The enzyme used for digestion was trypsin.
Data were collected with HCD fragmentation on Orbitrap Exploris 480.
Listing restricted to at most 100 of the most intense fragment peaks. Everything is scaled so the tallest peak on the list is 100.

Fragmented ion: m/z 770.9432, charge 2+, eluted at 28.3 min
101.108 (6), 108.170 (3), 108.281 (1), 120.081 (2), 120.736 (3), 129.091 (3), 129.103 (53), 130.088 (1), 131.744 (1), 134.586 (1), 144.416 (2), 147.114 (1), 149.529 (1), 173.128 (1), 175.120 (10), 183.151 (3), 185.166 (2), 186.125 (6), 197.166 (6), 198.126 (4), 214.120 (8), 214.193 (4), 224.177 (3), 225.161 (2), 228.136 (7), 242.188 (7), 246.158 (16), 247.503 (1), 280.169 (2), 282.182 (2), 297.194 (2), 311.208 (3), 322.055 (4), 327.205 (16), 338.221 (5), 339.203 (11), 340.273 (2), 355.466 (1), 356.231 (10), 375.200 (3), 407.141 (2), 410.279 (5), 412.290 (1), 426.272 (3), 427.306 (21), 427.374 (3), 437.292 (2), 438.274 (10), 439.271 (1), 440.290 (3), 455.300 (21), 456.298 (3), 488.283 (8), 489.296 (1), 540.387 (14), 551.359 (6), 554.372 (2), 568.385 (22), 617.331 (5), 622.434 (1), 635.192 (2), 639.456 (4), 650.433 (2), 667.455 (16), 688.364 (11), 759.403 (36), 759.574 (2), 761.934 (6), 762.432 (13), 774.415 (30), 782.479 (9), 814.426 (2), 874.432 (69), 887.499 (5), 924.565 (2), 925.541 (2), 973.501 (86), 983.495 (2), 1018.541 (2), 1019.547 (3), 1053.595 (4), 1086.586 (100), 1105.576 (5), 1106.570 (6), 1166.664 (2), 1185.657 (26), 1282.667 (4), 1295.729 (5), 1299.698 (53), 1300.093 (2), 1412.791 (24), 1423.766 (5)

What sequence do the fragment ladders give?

The neutral mass of the precursor (m/z 770.9432, 2+) is 1539.872 Da.

y series read C-terminus first; origin at water plus a proton (19.018):
y1 175.120: +156.102 = R
y2 246.158: +71.038 = A
y3 375.200: +129.042 = E
y4 488.283: +113.083 = L/I
y5 617.331: +129.048 = E
y6 688.364: +71.033 = A
y7 759.403: +71.039 = A
y8 874.432: +115.029 = D
y9 973.501: +99.069 = V
y10 1086.586: +113.085 = L/I
y11 1185.657: +99.071 = V
y12 1299.698: +114.041 = N
y13 1412.791: +113.093 = L/I
Last y ion to whole peptide (MH+): 128.09 = K

b ladder as read from the N-terminus, with a proton (1.007) as the base:
b2 242.188: +241.181 = perhaps K + L/I (order unknown)
b3 356.231: +114.043 = N
b4 455.300: +99.069 = V
b5 568.385: +113.085 = L/I
b6 667.455: +99.070 = V
b7 782.479: +115.024 = D
b9 924.565: +142.086 = maybe A + A
b10 1053.595: +129.030 = E
b12 1295.729: +242.134 = perhaps E + L/I, or K + N (order unknown)
Difference between MH+ less water and the last b ion: 227.14 = perhaps A + R, or L/I + N, or Q + V (order unknown)

Sequence matched: KLNVLVDAAELEAR (theoretical mass 1539.862 Da). The masses do not tell L from I, so that choice is not read from the ladders.

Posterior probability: 0.99
Annotated peaks: 101.108: a1, 175.120: y1, 186.125: internal NV-CO, 214.120: internal NV, 214.193: a2, 224.177: b2-H2O, 225.161: b2-NH3, 228.136: internal LN, 242.188: b2, 246.158: y2, 327.205: internal LNV, 338.221: b3-H2O, 339.203: b3-NH3, 356.231: b3, 375.200: y3, 426.272: internal NVLV, 427.306: a4, 437.292: b4-H2O, 438.274: b4-NH3, 440.290: internal LNVL, 455.300: b4, 488.283: y4, 540.387: a5, 551.359: b5-NH3, 568.385: b5, 617.331: y5, 639.456: a6, 650.433: b6-NH3, 667.455: b6, 688.364: y6, 759.403: y7, 761.934: prec-H2O^2+, 762.432: prec-NH3^2+, 782.479: b7, 874.432: y8, 924.565: b9, 973.501: y9, 1053.595: b10, 1086.586: y10, 1185.657: y11, 1282.667: y12-NH3, 1295.729: b12, 1299.698: y12, 1412.791: y13